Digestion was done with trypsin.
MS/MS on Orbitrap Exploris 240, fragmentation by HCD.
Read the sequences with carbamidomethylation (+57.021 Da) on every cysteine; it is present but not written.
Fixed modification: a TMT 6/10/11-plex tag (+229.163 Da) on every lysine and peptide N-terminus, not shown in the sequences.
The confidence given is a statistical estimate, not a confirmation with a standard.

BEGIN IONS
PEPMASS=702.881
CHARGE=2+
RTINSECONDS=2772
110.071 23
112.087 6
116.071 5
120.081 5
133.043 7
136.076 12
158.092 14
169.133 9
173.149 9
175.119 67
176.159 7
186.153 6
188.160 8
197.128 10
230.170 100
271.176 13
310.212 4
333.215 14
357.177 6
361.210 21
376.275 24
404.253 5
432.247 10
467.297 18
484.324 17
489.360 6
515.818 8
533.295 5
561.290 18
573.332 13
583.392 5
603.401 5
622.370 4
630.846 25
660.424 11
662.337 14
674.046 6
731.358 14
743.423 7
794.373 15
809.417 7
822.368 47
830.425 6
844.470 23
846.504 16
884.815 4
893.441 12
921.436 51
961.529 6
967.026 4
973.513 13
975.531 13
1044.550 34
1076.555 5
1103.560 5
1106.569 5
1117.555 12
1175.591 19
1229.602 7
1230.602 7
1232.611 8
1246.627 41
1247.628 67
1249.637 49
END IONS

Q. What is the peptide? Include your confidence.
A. {"MAETCVPVLR": "99%"}

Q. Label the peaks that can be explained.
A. 112.087 immonium R-NH3; 133.043 immonium C(cam); 158.092 y_1-NH3+; 175.119 y_1+; 230.170 tag ion; 271.176 y_2-NH3+; 310.212 internal-PVL; 333.215 a_1+; 361.210 b_1+; 404.253 a_2+; 432.247 b_2+; 467.297 y_4-NH3+; 484.324 y_4+; 533.295 a_3+; 561.290 b_3+; 583.392 y_5+; 662.337 b_4+; 743.423 y_6+; 794.373 a_5+; 822.368 b_5+; 844.470 y_7+; 893.441 a_6+; 921.436 b_6+; 973.513 y_8+; 1044.550 y_9+; 1117.555 b_8+

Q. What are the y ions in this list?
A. y1, y4, y5, y6, y7, y8 and y9.

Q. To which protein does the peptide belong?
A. Uromodulin (Umod, Q91X17), residues 214 to 223.